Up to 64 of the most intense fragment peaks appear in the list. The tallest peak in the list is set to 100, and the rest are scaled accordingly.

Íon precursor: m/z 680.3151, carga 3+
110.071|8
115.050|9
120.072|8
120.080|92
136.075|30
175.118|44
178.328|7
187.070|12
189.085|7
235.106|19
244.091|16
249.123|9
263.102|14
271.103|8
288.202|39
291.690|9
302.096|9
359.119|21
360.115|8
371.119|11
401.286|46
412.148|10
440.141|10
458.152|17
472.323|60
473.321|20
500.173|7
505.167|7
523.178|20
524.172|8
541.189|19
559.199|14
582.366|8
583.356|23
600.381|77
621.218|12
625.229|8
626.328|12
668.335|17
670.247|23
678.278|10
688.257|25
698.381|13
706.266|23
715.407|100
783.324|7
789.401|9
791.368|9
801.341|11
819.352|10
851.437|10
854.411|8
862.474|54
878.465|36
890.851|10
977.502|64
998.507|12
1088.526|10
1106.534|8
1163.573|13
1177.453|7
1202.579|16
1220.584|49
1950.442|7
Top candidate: STN[-17.0265]GDTFLGGEDFDQALLR
Assignment confidence: likely, 70%
Observed mass: 2037.923 Da
Fragment ions:
110.071|8 [unassigned]
115.050|9 [int GG]
120.072|8 [unassigned]
120.080|92 [imm. F]
136.075|30 [unassigned]
175.118|44 [y1]
178.328|7 [unassigned]
187.070|12 [int GE]
189.085|7 [b2]
235.106|19 [int DF-CO]
244.091|16 [int DQ]
249.123|9 [int TF]
263.102|14 [int DF]
271.103|8 [unassigned]
288.202|39 [y2]
291.690|9 [unassigned]
302.096|9 [int GED]
359.119|21 [int GGED]
360.115|8 [unassigned]
371.119|11 [int TN[-17.0265]GD]
401.286|46 [y3]
412.148|10 [unassigned]
440.141|10 [b5-H2O]
458.152|17 [b5]
472.323|60 [y4]
473.321|20 [unassigned]
500.173|7 [unassigned]
505.167|7 [unassigned]
523.178|20 [unassigned]
524.172|8 [unassigned]
541.189|19 [b6-H2O]
559.199|14 [b6]
582.366|8 [unassigned]
583.356|23 [y5-NH3]
600.381|77 [y5]
621.218|12 [unassigned]
625.229|8 [unassigned]
626.328|12 [unassigned]
668.335|17 [unassigned]
670.247|23 [unassigned]
678.278|10 [unassigned]
688.257|25 [b7-H2O]
698.381|13 [y6-NH3]
706.266|23 [b7]
715.407|100 [y6]
783.324|7 [unassigned]
789.401|9 [unassigned]
791.368|9 [unassigned]
801.341|11 [b8-H2O]
819.352|10 [b8]
851.437|10 [unassigned]
854.411|8 [unassigned]
862.474|54 [y7]
878.465|36 [unassigned]
890.851|10 [unassigned]
977.502|64 [y8]
998.507|12 [unassigned]
1088.526|10 [y9-H2O]
1106.534|8 [y9]
1163.573|13 [y10]
1177.453|7 [b12]
1202.579|16 [y11-H2O]
1220.584|49 [y11]
1950.442|7 [unassigned]

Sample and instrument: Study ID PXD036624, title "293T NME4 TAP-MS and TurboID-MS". Taxonomy: Homo sapiens. Conditions of this sample: strain: HEK293T; material: cells; treatment: bait: NME4. Proteins were digested with trypsin. Precursors were fragmented using HCD; instrument: Q Exactive HF.